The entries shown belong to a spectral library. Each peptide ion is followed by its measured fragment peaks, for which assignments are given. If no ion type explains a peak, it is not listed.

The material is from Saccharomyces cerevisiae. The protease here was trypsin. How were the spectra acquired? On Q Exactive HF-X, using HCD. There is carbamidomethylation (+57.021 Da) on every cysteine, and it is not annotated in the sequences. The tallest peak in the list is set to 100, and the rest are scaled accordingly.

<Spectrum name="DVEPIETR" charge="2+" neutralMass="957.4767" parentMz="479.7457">
<productMz>187.108 615.346 86.097 72.082 215.103 744.386 308.178 276.166 102.055 405.213 175.119 518.291 70.066 74.061 84.045</productMz>
<I>100 66 63 61 35 22 20 18 12 10 9 8 8 6 5</I>
<assignment>"a2" "y5" "immonium L/I" "immonium V" "b2" "y6" "y5^2" "y2" "immonium E" "y3" "y1" "y4" "immonium P" "immonium T" "immonium E-18"</assignment>
</Spectrum>
Confidence in the match: 99%

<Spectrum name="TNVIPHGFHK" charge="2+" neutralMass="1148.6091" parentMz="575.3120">
<productMz>216.098 315.166 722.372 86.097 835.457 129.103 488.261 147.113 84.082 934.526 625.323 287.170 284.171 214.119 130.086 110.072 266.161 428.250 297.153</productMz>
<I>100 73 73 13 12 10 10 9 8 7 7 6 6 5 4 4 4 3 3</I>
<assignment>"b2" "b3" "y6" "immonium L/I" "y7" "y1-18" "y4" "y1" "immonium K-17" "y8" "y5" "a3" "y2" "internal NV" "y1-17" "immonium H" "y2-18" "b4" "b3-18"</assignment>
</Spectrum>
Confidence in the match: 99%

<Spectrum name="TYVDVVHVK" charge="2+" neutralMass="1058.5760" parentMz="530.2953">
<productMz>237.123 265.119 795.469 696.404 129.102 147.113 383.241 110.072 136.076 451.227 74.061 130.087 581.380 482.308 84.081 263.141 246.180</productMz>
<I>100 31 27 22 19 14 13 11 11 8 7 7 6 6 6 4 3</I>
<assignment>"a2" "b2" "y7" "y6" "y1-18" "y1" "y3" "immonium H" "immonium Y" "internal DVVH" "a1" "y1-17" "y5" "y4" "immonium K-17" "internal YV" "y2"</assignment>
</Spectrum>
Confidence in the match: 99%

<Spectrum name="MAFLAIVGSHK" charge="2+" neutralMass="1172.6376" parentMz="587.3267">
<productMz>120.081 350.153 86.097 203.085 711.419 824.499 175.091 129.103 84.082 104.053 261.160 640.377 110.072 147.113</productMz>
<I>100 72 66 62 58 52 43 29 29 27 25 24 24 23</I>
<assignment>"immonium F" "b3" "immonium L/I" "b2" "y7" "y8" "a2" "y1-18" "immonium K-17" "immonium M" "internal FL" "y6" "immonium H" "y1"</assignment>
</Spectrum>
Confidence in the match: 99%

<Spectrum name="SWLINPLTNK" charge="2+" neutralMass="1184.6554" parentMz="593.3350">
<productMz>274.118 246.124 572.339 686.382 912.548 799.464 86.097 387.202 362.202 261.155 129.102 147.113 325.188 554.326 426.234</productMz>
<I>100 64 37 35 34 26 25 22 16 8 7 6 6 4 4</I>
<assignment>"b2" "a2" "y5" "y6" "y8" "y7" "immonium L/I" "b3" "y3" "y2" "y1-18" "y1" "internal INP" "y5-18" "internal NPLT"</assignment>
</Spectrum>
Confidence in the match: 99%